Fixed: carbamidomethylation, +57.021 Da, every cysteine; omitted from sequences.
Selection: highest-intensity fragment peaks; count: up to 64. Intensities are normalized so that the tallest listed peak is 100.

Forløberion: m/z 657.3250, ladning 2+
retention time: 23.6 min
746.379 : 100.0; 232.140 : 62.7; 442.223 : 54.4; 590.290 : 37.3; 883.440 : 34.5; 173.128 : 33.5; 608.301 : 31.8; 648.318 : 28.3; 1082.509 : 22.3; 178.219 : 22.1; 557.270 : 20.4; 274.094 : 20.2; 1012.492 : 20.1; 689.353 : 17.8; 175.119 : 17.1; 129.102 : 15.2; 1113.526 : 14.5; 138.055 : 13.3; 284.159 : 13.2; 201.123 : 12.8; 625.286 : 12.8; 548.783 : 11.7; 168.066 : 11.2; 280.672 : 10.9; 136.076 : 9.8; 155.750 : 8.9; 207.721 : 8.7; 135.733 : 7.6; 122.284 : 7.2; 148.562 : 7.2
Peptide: SLTEHGVAATDGR
Estimated confidence: secure, 99%
Bond coverage: 8 of 12
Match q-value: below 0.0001
Source protein: Multiple PDZ domain protein (MPDZ, O75970)
Protein positions: 1510-1522
Measured neutral mass: 1312.635 Da
Annotated peaks: 173.128 a2+; 175.119 y1+; 201.123 b2+; 232.140 y2+; 284.159 b3-H2O+; 442.223 y9++; 557.270 y11++; 590.290 y6+; 625.286 b6+; 648.318 p-H2O++; 689.353 y7+; 746.379 y8+; 883.440 y9+; 1012.492 y10+; 1082.509 b11+; 1113.526 y11+

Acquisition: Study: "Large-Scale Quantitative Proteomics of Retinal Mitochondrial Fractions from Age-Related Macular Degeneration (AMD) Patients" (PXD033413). Taxonomy: Homo sapiens. Experimental condition: material: retinal pigment epithelium, organelle-enriched fraction; clinical group: no AMD (Minnesota Grading System stage 1). The peptides result from digestion with trypsin. Data acquired on Orbitrap Fusion Lumos.